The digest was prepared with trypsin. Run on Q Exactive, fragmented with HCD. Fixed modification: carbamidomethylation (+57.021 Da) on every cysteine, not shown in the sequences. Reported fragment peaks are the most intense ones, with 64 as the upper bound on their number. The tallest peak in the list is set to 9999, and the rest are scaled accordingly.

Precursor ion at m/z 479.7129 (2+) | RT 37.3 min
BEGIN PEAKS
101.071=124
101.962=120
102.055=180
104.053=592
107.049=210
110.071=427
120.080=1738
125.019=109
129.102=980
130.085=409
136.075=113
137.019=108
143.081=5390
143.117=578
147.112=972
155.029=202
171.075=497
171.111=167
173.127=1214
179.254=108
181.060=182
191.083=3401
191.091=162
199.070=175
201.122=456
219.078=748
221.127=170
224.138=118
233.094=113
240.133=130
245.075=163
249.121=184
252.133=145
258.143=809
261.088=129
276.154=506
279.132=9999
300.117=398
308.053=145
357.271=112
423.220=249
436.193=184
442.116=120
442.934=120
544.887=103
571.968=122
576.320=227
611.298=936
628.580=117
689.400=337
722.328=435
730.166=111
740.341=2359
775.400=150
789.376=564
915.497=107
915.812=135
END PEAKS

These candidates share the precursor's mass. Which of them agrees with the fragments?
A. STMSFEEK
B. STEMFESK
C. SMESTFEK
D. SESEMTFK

Final answer: C, SMESTFEK.

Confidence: 99%
Peak annotations: 147.112 -> y1 | 276.154 -> y2 | 423.220 -> y3 | 611.298 -> y5 | 740.341 -> y6 | 436.193 -> y7^2 | 219.078 -> b2 | 129.102 -> y1-H2O | 130.085 -> y1-NH3 | 258.143 -> y2-H2O | 722.328 -> y6-H2O | 191.083 -> a2 | 102.055 -> imm(E) | 104.053 -> imm(M) | 120.080 -> imm(F)